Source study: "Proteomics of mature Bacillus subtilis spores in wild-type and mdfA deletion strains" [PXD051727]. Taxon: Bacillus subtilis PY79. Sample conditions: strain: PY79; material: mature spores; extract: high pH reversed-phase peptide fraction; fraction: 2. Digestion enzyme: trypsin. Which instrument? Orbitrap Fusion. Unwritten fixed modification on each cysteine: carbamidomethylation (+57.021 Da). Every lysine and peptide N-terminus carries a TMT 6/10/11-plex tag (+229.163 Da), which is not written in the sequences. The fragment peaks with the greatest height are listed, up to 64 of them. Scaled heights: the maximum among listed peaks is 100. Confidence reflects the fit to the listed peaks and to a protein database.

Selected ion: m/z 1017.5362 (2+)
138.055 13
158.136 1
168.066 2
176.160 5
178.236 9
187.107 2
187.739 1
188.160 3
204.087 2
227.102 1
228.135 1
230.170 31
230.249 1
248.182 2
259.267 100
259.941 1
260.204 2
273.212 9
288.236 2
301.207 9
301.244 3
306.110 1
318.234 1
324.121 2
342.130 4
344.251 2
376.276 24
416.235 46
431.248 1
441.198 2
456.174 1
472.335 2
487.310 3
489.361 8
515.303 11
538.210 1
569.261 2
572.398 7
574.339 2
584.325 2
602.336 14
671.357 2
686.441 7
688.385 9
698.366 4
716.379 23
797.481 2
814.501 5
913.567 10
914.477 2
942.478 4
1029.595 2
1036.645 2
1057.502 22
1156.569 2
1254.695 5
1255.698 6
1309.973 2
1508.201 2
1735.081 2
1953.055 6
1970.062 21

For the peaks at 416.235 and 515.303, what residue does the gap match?
The match is valine (V): gap 99.068, residue mass 99.068.

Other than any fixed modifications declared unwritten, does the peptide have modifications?
Modified: yes (oxidation on M12).

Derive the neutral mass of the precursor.
2033.058 Da, calculated as (m/z − 1.00728) × 2.

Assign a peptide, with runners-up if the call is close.
1. ADVSNPEDVQNM(ox)IK (99%)

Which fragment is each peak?
376.276 y1 | 489.361 y2 | 301.207 b1 | 416.235 b2 | 515.303 b3 | 602.336 b4 | 716.379 b5 | 942.478 b7 | 1057.502 b8 | 1156.569 b9 | 472.335 y2-NH3 | 572.398 y3-CH4SO | 686.441 y4-CH4SO | 814.501 y5-CH4SO | 913.567 y6-CH4SO | 1254.695 y9-CH4SO | 584.325 b4-H2O | 698.366 b5-H2O | 273.212 a1 | 487.310 a3 | 574.339 a4 | 688.385 a5 | 914.477 a7 | 324.121 PED-H2O internal | 342.130 PED internal | 441.198 PEDV internal | 456.174 NPED internal | 569.261 PEDVQ internal | 230.170 whole tag | 1255.698 y9-CH4SO 13C

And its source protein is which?
3-oxoacyl-[acyl-carrier-protein] reductase FabG (fabG, P51831), residues 61 to 74.